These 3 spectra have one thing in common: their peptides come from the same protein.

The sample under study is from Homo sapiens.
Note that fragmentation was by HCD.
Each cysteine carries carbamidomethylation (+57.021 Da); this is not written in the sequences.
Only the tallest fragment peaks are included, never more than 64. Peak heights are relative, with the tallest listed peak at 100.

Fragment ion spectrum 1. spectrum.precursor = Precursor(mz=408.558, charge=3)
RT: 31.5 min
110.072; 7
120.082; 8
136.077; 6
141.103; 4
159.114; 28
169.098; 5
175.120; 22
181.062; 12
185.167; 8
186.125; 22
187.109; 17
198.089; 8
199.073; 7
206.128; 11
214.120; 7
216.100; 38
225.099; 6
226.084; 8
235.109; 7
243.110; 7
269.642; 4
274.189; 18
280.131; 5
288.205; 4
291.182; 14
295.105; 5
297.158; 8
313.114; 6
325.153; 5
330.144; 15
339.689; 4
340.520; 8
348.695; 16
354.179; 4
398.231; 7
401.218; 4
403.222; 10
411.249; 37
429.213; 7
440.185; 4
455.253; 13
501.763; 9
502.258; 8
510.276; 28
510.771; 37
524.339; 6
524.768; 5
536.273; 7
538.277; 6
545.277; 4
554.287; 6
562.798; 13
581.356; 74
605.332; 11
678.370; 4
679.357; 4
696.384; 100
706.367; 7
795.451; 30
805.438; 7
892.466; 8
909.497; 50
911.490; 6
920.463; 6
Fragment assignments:
175.120: y1
274.189: y2
411.249: y3
206.128: y3^2+
524.339: y4
581.356: y5
291.182: y5^2+
696.384: y6
348.695: y6^2+
795.451: y7
398.231: y7^2+
909.497: y8
455.253: y8^2+
562.798: y10^2+
187.109: b2
429.213: b4
678.370: y6-H2O
679.357: y6-NH3
339.689: y6-H2O^2+
892.466: y8-NH3
510.771: y9-NH3^2+
554.287: y10-NH3^2+
169.098: b2-H2O
297.158: b3-H2O
510.276: b5-H2O
159.114: a2
401.218: a4
186.125: int. NV-CO
198.089: int. SQ-H2O
214.120: int. NV
216.100: int. SQ
243.110: int. QN
330.144: int. SQN
110.072: Imm-H
Possible sequences:
1. VSQNVDGLHVR	near certain, 99%

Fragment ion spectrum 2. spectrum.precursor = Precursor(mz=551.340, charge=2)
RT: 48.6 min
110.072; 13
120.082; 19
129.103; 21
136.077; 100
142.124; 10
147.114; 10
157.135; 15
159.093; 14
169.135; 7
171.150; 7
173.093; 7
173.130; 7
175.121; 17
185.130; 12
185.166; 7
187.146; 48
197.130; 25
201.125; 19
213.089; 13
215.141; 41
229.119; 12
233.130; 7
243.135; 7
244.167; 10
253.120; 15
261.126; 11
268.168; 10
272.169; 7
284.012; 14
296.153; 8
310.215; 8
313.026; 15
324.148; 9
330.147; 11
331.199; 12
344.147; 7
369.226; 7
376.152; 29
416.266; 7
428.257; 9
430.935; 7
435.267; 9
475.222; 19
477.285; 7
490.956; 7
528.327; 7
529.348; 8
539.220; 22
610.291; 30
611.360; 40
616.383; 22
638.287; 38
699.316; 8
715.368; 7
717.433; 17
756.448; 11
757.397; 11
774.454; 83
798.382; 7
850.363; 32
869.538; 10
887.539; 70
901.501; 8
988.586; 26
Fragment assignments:
175.121: y1
416.266: y3
529.348: y4
616.383: y5
717.433: y6
774.454: y7
887.539: y8
988.586: y9
215.141: b2
756.448: y7-H2O
435.267: y8-H2O^2+
197.130: b2-H2O
310.215: b3-H2O
187.146: a2
Possible sequences:
1. ITLGTSLQIR	near certain, 99%

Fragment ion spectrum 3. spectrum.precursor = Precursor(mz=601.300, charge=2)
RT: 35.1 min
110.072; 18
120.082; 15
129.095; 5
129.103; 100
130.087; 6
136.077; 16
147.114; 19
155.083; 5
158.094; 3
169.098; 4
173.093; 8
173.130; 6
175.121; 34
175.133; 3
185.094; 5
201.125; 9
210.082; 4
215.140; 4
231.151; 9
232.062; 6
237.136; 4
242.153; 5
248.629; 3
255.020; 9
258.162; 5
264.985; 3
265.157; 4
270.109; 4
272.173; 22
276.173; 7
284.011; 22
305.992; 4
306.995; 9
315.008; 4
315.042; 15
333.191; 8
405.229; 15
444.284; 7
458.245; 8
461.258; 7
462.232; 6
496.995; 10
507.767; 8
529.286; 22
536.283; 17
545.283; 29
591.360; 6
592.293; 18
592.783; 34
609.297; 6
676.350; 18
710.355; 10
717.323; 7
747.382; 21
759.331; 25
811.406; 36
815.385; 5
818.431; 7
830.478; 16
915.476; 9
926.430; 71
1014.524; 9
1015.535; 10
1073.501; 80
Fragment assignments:
175.121: y1
333.191: y3
462.232: y4
710.355: y6
811.406: y7
926.430: y8
1073.501: y9
276.173: b2
158.094: y1-NH3
258.162: b2-H2O
592.293: precursor-H2O^2+
592.783: precursor-NH3^2+
120.082: Imm-F
Possible sequences:
1. KFDTTFESAR	near certain, 99%

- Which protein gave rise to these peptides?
  NAD-dependent protein deacylase sirtuin-6 (SIRT6, Q8N6T7).

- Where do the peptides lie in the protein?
  KFDTTFESAR (81-90), VSQNVDGLHVR (111-121), ITLGTSLQIR (211-220).

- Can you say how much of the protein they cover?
  They cover 31 of 355 residues (9%).